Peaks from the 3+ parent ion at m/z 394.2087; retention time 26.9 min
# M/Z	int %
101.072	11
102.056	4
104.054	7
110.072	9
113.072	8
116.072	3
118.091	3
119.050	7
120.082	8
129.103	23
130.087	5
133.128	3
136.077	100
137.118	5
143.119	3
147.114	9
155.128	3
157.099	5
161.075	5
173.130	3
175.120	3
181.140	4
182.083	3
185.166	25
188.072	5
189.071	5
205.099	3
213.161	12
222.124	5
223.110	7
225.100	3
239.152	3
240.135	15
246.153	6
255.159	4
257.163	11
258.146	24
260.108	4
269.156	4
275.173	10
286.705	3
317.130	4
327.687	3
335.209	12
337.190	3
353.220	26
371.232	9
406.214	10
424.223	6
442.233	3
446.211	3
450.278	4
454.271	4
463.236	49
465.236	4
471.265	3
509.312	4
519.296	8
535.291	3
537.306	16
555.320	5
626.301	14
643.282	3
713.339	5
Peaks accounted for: 101.072 is imm Q | 102.056 is a1 | 104.054 is imm M | 129.103 is y1-H2O | 130.087 is y1-NH3 | 136.077 is imm Y | 147.114 is y1 | 161.075 is int(GM-CO) | 189.071 is int(GM) | 240.135 is b2-H2O | 257.163 is y2-H2O | 258.146 is b2 | 260.108 is int(MQ) | 269.156 is b5-H2O++ | 275.173 is y2 | 317.130 is int(GMQ) | 353.220 is b3-H2O | 371.232 is b3 | 406.214 is y3 | 446.211 is y4-NH3 | 450.278 is b4-H2O | 463.236 is y4 | 537.306 is b5-H2O | 555.320 is b5 | 626.301 is y5 | 713.339 is y6
Sequence: EKLPSYGMQK
Assignment confidence: 0.99
Formula: C52H85N13O16S
Precursor error: +7.2 ppm
Share of listed intensity explained: 66%
From protein: ATP-dependent DNA/RNA helicase DHX36 (DHX36, Q9H2U1)
Organism: Homo sapiens
Precursor neutral mass: 1179.604 Da
Residues the ladder does not order: E1-K2

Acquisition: The material is from Homo sapiens. Recorded for this sample: extract: whole proteome; method: triplex SILAC (light/medium/heavy), basic reversed-phase fractionation, Q Exactive; silac mix: light DMSO, medium lenalidomide 1 uM, heavy lenalidomide 10 uM; fraction: 18. The peptides result from digestion with trypsin. Fragmentation technique: HCD.